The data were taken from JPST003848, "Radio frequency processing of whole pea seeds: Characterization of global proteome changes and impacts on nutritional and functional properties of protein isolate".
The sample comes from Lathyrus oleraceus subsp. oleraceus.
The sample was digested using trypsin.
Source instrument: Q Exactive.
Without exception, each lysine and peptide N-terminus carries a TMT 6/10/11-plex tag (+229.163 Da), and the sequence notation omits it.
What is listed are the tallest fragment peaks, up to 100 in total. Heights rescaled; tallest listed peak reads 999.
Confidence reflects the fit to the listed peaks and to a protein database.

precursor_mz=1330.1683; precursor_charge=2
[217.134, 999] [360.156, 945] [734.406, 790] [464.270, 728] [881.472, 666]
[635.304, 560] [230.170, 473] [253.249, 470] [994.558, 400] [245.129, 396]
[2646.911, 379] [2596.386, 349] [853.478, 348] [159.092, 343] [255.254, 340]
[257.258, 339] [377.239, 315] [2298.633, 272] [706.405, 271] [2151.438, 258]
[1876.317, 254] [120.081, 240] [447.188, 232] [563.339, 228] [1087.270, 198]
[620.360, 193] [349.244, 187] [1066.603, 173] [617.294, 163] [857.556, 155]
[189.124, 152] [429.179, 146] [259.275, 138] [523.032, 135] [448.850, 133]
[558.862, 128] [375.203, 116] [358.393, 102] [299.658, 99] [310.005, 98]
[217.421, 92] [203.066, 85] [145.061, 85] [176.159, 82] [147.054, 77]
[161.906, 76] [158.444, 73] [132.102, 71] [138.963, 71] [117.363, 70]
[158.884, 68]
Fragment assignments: 120.081 (F immonium), 132.102 (y1), 159.092 (W immonium), 189.124 (y2), 230.170 (tag ion), 349.244 (a1), 360.156 (internal PFD), 375.203 (internal NFL), 377.239 (b1), 447.188 (internal PFDS), 464.270 (b2), 563.339 (b3), 617.294 (y6-H2O), 620.360 (b4), 635.304 (y6), 706.405 (a5), 734.406 (b5), 853.478 (a6), 881.472 (b6), 994.558 (b7)
Assignment: FSVGNFLAGESWISGSGVPFDSGL, probable, 90%
Mods: only the fixed ones; Formula: C120[13C]4H180N27[15N]O37; Monoisotopic mass: 2658.3169 Da; Precursor error: +1.9 ppm; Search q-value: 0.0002